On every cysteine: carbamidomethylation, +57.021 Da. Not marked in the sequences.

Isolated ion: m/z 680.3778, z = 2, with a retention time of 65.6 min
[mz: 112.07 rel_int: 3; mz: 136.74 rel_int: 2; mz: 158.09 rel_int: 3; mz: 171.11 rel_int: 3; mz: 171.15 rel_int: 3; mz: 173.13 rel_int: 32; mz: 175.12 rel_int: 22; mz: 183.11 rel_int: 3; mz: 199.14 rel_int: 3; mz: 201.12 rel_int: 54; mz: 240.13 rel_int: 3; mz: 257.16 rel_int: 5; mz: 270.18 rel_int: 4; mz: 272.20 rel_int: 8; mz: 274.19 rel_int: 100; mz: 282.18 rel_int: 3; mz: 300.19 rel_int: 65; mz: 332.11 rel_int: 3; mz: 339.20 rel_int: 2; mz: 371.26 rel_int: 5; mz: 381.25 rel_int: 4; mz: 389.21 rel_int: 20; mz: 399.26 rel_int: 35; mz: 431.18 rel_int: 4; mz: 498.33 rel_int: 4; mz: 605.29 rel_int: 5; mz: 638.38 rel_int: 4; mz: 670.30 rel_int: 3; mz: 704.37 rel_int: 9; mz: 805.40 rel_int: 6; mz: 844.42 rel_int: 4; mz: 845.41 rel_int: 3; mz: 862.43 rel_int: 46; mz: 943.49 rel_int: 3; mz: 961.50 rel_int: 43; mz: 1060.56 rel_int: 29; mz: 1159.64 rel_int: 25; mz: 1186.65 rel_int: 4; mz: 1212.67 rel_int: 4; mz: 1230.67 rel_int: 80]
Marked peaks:
mz,ion
175.12,y1
274.19,y2
389.21,y3
605.29,y5
805.40,y7
862.43,y8
961.50,y9
1060.56,y10
1159.64,y11
1230.67,y12
201.12,b2
300.19,b3
399.26,b4
498.33,b5
158.09,y1-17
257.16,y2-17
844.42,y8-18
845.41,y8-17
943.49,y9-18
183.11,b2-18
282.18,b3-18
381.25,b4-18
638.38,b7-18
173.13,a2
272.20,a3
371.26,a4
171.11,int(AV)
171.15,int(VV-28)
199.14,int(VV)
270.18,int(AVV)
332.11,int(TDD)
431.18,int(VTDD)
Best match: [Dimethyl]-TAVVVGTVTDDVR
ID confidence: 0.90
Modified residues: dimethylation on the N-terminus
Molecular formula: C58H102N16O21
Error: +0.4 ppm
Intensity explained: 95%
Backbone bonds with an ion: 10 of 12
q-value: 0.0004
Protein: Large ribosomal subunit protein eL18 (Rpl18, P35980)
Position in protein: 79-91
Organism: Mus musculus
Observed mass: 1358.741 Da
Stretches of unproven order: T7-V8, T9-D10

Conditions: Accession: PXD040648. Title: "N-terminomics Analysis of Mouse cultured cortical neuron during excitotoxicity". Sampled organism(s): Mus musculus. The study asks which neuronal proteins are proteolytically processed during glutamate-induced excitotoxicity, using N-terminomics (TAILS) on cultured mouse cortical neurons. Untreated neurons and neurons treated with 100 µM glutamate, with or without 20 µM calpeptin, for 30 or 240 min were differentially dimethyl-labelled and combined 1:1, in three biological replicates. These runs appear to be fractions of a calpeptin plus glutamate, 240 min, replicate 3 mix. Protease for the digest: trypsin. Which instrument and fragmentation? LTQ Orbitrap and HCD.